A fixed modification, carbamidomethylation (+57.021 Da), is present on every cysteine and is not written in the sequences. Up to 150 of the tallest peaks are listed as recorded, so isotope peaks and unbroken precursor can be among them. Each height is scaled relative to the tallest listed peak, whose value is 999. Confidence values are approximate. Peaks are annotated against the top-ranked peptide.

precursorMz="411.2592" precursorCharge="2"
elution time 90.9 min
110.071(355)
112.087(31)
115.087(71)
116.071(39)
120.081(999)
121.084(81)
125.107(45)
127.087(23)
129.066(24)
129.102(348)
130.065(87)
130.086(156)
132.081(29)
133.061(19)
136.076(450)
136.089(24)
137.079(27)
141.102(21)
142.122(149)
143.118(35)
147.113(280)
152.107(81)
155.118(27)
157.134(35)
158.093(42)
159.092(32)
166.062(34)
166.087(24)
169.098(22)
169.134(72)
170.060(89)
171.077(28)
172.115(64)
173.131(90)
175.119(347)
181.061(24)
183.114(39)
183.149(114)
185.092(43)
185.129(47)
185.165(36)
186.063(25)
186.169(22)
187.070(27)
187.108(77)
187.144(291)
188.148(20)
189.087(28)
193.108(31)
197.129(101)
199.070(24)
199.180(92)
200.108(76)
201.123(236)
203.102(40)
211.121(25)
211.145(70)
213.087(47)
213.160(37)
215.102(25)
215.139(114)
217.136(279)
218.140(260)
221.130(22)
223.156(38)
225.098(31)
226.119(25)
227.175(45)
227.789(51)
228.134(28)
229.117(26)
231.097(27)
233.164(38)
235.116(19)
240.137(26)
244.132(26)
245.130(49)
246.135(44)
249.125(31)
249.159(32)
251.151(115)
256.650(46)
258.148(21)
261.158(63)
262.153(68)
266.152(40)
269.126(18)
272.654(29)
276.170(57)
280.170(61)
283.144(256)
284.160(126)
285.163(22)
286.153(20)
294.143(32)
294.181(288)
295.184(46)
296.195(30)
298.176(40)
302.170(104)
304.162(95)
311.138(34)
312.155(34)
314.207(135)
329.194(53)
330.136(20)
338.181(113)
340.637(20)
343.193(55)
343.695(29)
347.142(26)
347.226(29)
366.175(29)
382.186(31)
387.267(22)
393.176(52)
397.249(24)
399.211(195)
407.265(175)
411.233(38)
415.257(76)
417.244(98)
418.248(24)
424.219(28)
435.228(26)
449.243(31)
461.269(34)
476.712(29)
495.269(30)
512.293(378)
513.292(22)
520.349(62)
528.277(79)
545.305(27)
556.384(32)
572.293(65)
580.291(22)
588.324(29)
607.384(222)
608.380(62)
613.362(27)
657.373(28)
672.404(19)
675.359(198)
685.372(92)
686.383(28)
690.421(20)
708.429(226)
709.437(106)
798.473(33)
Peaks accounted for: 147.113 is y1 | 294.181 is y2 | 407.265 is y3 | 520.349 is y4 | 607.384 is y5 | 708.429 is y6 | 215.139 is b2 | 302.170 is b3 | 415.257 is b4 | 129.102 is y1-H2O | 130.086 is y1-NH3 | 276.170 is y2-H2O | 690.421 is y6-H2O | 197.129 is b2-H2O | 284.160 is b3-H2O | 397.249 is b4-H2O | 187.144 is a2 | 296.195 is internal SIL-H2O | 314.207 is internal SIL | 120.081 is imm(F) | 121.084 is imm(F) isotope | 188.148 is a2 isotope | 285.163 is b3-H2O isotope | 295.184 is y2 isotope | 709.437 is y6 isotope
Putative peptide: LTSILFK (prob. 99%)
Mods: none
Formula: C40H68N8O10
Theoretical neutral mass: 820.5058 Da
Matched intensity: 34%
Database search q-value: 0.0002
Protein match: Protein diaphanous homolog 2 (Diaph2, O70566)
Position in protein: 791-797
Protein's organism: Mus musculus

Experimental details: Species: Mus musculus. Digestion of the proteins employed trypsin. The fragmentation method was HCD, and the measurements were made on Orbitrap Exploris 480.